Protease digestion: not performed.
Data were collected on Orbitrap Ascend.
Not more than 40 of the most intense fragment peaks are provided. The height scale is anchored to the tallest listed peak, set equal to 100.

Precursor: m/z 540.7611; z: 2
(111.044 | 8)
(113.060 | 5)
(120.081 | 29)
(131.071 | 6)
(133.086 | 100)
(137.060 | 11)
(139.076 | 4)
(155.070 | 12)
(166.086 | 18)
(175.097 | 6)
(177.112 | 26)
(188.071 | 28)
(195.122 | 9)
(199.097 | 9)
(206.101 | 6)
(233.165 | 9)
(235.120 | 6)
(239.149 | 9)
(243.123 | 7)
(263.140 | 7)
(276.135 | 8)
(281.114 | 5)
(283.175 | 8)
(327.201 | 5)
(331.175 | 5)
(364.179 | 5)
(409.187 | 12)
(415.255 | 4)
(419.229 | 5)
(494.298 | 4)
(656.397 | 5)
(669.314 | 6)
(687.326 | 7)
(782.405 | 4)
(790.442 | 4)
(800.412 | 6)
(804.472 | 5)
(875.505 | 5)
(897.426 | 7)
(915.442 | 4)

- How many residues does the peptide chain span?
  Residues: 9.

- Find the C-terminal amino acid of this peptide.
  The residue is phenylalanine (F).

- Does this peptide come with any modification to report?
  Modifications to report: none.

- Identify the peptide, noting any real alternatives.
  HPFFSAIDF [high]

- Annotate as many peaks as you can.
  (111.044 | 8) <unassigned>
(113.060 | 5) <unassigned>
(120.081 | 29) <imm(F)>
(131.071 | 6) <unassigned>
(133.086 | 100) <unassigned>
(137.060 | 11) <unassigned>
(139.076 | 4) <unassigned>
(155.070 | 12) <unassigned>
(166.086 | 18) <y1>
(175.097 | 6) <unassigned>
(177.112 | 26) <unassigned>
(188.071 | 28) <unassigned>
(195.122 | 9) <unassigned>
(199.097 | 9) <unassigned>
(206.101 | 6) <unassigned>
(233.165 | 9) <unassigned>
(235.120 | 6) <b2>
(239.149 | 9) <unassigned>
(243.123 | 7) <unassigned>
(263.140 | 7) <unassigned>
(276.135 | 8) <unassigned>
(281.114 | 5) <y2>
(283.175 | 8) <unassigned>
(327.201 | 5) <unassigned>
(331.175 | 5) <unassigned>
(364.179 | 5) <b3-H2O>
(409.187 | 12) <unassigned>
(415.255 | 4) <unassigned>
(419.229 | 5) <int FSAI>
(494.298 | 4) <unassigned>
(656.397 | 5) <unassigned>
(669.314 | 6) <b6-H2O>
(687.326 | 7) <b6>
(782.405 | 4) <b7-H2O>
(790.442 | 4) <unassigned>
(800.412 | 6) <b7>
(804.472 | 5) <unassigned>
(875.505 | 5) <unassigned>
(897.426 | 7) <b8-H2O>
(915.442 | 4) <b8>

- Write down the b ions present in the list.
  b2, b6, b7 and b8.

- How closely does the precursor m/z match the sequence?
  With a calculated m/z of 540.7611, the error comes to 0.0 ppm.

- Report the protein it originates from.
  Serine/threonine-protein kinase LATS2 (LATS2, Q9NRM7), residues 970 to 978.